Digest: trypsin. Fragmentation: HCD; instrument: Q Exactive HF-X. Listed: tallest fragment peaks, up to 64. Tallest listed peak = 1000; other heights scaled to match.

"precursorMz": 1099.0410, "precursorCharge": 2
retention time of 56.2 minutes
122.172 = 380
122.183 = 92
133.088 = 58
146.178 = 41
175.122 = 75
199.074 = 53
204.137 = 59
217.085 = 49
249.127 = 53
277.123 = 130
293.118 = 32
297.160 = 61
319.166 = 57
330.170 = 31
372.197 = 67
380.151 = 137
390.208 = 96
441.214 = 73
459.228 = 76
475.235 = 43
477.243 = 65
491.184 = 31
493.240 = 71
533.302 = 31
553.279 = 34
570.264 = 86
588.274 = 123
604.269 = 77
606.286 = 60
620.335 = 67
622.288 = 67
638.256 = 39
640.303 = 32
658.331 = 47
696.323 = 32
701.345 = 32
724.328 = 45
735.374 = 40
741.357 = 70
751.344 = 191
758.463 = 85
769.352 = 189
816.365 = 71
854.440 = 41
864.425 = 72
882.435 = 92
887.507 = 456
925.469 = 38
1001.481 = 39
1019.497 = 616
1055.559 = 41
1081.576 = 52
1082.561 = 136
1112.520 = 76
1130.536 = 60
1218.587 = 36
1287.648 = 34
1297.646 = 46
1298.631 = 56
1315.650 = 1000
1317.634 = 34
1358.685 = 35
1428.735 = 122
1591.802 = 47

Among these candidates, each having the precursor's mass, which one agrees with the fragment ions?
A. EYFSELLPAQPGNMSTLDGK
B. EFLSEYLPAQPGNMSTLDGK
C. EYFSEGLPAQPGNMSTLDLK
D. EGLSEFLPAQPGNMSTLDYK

EFLSEYLPAQPGNMSTLDGK, listed as B. Compare the matched b and y ions: 12 for A, 16 for B, 1 for C and 0 for D.

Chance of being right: 0.99
Marked peaks:
y2 204.14
y3 319.17
y5 533.30
y6 620.34
y10 1019.50
y12 1218.59
y13 1315.65
y13^2 658.33
y14 1428.74
y15 1591.80
b2 277.12
b3 390.21
b4 477.24
b5 606.29
b6 769.35
b7 882.44
y10-H2O 1001.48
y11-NH3 1130.54
y13-H2O 1297.65
y13-NH3 1298.63
b3-H2O 372.20
b4-H2O 459.23
b5-H2O 588.27
b6-H2O 751.34
b7-H2O 864.43
a2 249.13
a6 741.36
a7 854.44
int(SE-H2O) 199.07
int(SE) 217.09
int(EY) 293.12
int(PAQ) 297.16
int(LSE) 330.17
int(SEY) 380.15
int(LSEY) 493.24